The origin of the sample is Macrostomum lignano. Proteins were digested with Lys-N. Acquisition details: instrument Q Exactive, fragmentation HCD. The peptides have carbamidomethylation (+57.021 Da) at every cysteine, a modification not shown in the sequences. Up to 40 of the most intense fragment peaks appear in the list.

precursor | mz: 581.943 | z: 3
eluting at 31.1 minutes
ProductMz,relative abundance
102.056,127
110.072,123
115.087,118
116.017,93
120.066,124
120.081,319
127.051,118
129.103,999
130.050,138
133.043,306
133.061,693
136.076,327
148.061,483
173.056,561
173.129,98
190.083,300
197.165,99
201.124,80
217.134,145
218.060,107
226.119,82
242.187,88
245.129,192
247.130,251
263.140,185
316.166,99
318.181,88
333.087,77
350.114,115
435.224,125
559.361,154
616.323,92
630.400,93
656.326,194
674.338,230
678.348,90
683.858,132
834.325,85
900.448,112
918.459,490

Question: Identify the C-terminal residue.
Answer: Asparagine, i.e. N.

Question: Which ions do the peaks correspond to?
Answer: 133.061 [y1 +N], 190.083 [y2 +G], 350.114 [y3 +C], 242.187 [b2 +KL], 559.361 [b5 +FGL], 630.400 [b6 +A], 616.323 [b11++], 173.056 [y2-NH3], 333.087 [y3-NH3], 318.181 [internal LFG], 120.081 [imm(F)], 133.043 [imm(C(cam))], 136.076 [imm(Y)]

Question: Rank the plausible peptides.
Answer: KLFGLANGNRCYCGN (99%)

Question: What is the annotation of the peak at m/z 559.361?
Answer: The ion b5 accounts for m/z 559.361: the first 5 residues (KLFGL), charge 1+.